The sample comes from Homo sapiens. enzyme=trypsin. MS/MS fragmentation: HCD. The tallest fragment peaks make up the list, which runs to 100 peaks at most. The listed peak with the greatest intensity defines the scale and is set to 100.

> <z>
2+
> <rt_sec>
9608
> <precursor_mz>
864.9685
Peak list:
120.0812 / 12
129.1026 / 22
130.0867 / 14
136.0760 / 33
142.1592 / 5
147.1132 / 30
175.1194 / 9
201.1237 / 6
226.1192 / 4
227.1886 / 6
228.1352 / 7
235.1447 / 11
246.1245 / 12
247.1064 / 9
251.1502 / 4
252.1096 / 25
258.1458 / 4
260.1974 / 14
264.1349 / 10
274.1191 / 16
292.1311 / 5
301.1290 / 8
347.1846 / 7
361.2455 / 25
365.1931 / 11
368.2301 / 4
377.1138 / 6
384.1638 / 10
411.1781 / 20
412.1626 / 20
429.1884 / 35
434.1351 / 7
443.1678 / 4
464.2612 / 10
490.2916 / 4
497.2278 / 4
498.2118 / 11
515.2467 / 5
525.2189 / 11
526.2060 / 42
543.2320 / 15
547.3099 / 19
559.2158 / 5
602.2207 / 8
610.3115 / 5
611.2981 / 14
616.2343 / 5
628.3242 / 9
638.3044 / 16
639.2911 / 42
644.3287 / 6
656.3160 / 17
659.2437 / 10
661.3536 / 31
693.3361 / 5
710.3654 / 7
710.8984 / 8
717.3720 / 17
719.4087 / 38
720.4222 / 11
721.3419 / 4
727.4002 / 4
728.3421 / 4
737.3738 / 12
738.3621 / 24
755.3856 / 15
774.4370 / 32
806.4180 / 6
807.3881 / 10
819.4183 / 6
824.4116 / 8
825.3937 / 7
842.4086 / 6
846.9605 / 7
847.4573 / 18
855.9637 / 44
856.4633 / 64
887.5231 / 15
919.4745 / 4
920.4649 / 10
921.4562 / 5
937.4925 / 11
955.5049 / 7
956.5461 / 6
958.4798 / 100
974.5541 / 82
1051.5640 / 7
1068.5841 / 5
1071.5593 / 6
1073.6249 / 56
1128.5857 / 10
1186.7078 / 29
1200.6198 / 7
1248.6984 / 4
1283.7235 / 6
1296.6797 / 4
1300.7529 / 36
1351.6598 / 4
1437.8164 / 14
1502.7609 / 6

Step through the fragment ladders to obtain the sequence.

Precursor neutral mass is 1727.922 Da (m/z 864.9685, charge state 2+).

y series, C-terminal residue first, counted from water plus a proton (19.018):
y1 147.1132: +128.0954 = K
y2 260.1974: +113.0842 = L/I
y3 361.2455: +101.0481 = T
y4 490.2916: +129.0461 = E
y5 547.3099: +57.0183 = G
y6 661.3536: +114.0437 = N
y7 774.4370: +113.0834 = L/I
y8 887.5231: +113.0861 = L/I
y9 974.5541: +87.0310 = S
y10 1073.6249: +99.0708 = V
y11 1186.7078: +113.0829 = L/I
y12 1300.7529: +114.0451 = N
y13 1437.8164: +137.0635 = H
From the final y ion to the full peptide (MH+): 291.11 = possibly Q + Y (order not shown)

For the b series, read from the N-terminus and start from a proton (1.007):
b2 292.1311: +291.1238 = possibly Q + Y (order not shown)
b3 429.1884: +137.0573 = H
b4 543.2320: +114.0436 = N
b5 656.3160: +113.0840 = L/I
b6 755.3856: +99.0696 = V
b8 955.5049: +200.1193 = possibly L/I + S, or T + V (order not shown)
b9 1068.5841: +113.0792 = L/I

Putting the steps together: (291.1238 Da)HNLVSLLNGETLK. This is not a full sequence. Leu and Ile weigh the same, so both are written L.

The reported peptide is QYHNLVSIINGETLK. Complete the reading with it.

QY accounts for the 291.1238 gap (calc. 291.122).
Whole peptide: calculated 1727.921 Da, measured 1727.922.

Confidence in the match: 0.99
Ion assignments: {"129.10": "y1-H2O", "130.09": "y1-NH3", "136.08": "imm(Y)", "147.11": "y1", "201.12": "int. SI", "228.14": "int. NL", "252.11": "int. HN", "260.20": "y2", "264.13": "a2", "274.12": "b2-H2O", "292.13": "b2", "301.13": "int. YH", "361.25": "y3", "365.19": "int. HNL", "411.18": "b3-H2O", "412.16": "b3-NH3", "429.19": "b3", "464.26": "int. HNLV", "490.29": "y4", "525.22": "b4-H2O", "526.21": "b4-NH3", "543.23": "b4", "547.31": "y5", "628.32": "a5", "638.30": "b5-H2O", "639.29": "b5-NH3", "644.33": "y6-NH3", "656.32": "b5", "661.35": "y6", "710.90": "y13-NH3 2+", "719.41": "y13 2+", "737.37": "b6-H2O", "738.36": "b6-NH3", "755.39": "b6", "774.44": "y7", "824.41": "b7-H2O", "825.39": "b7-NH3", "855.96": "prec-H2O 2+", "856.46": "prec-NH3 2+", "887.52": "y8", "937.49": "b8-H2O", "955.50": "b8", "956.55": "y9-H2O", "974.55": "y9", "1051.56": "b9-NH3", "1068.58": "b9", "1073.62": "y10", "1186.71": "y11", "1283.72": "y12-NH3", "1300.75": "y12", "1351.66": "b12-NH3", "1437.82": "y13"}